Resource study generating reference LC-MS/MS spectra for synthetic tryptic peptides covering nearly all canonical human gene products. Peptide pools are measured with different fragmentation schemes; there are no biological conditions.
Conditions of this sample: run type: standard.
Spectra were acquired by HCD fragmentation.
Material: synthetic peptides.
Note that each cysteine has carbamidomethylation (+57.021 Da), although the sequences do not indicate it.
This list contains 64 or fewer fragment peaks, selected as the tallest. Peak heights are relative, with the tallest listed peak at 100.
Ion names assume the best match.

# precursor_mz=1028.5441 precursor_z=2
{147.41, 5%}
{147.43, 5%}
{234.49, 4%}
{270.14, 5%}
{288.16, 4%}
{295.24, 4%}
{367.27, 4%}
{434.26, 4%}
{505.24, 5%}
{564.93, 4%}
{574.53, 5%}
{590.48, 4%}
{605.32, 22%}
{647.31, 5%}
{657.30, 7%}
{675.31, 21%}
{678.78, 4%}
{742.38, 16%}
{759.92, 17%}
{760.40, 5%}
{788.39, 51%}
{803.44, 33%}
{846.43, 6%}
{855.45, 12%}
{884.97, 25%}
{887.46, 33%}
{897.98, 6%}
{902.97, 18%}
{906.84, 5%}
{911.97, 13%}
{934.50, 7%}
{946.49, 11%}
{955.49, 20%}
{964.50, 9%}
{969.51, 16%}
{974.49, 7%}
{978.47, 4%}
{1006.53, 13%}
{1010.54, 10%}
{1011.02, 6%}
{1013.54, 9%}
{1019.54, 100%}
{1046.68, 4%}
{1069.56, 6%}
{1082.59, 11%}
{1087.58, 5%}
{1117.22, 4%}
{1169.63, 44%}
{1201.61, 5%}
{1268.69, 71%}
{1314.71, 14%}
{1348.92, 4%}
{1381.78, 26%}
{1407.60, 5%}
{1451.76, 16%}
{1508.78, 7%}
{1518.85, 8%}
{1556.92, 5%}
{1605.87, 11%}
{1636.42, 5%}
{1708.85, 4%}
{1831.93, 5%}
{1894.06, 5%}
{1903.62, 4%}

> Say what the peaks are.
434.26 y4; 605.32 y6; 742.38 y7; 969.51 y9; 1082.59 y10; 1169.63 y11; 1268.69 y12; 1381.78 y13; 1518.85 y14; 759.92 y14 2+; 1605.87 y15; 803.44 y15 2+; 884.97 y16 2+; 934.50 y17 2+; 288.16 b3; 675.31 b6; 788.39 b7; 887.46 b8; 974.49 b9; 1087.58 b10; 1314.71 b12; 1451.76 b13; 1508.78 b14; 911.97 b17 2+; 955.49 b18 2+; 270.14 b3-H2O; 657.30 b6-H2O; 1069.56 b10-H2O; 846.43 b16-H2O 2+; 902.97 b17-H2O 2+; 946.49 b18-H2O 2+; 647.31 a6; 760.40 a7; 1019.54 prec-H2O 2+

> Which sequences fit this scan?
{"TSVYSHIVSLNLHGNSLSK": 0.99}

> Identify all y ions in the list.
y4, y6, y7, y9, y10, y11, y12, y13, y14, y15, y16 and y17.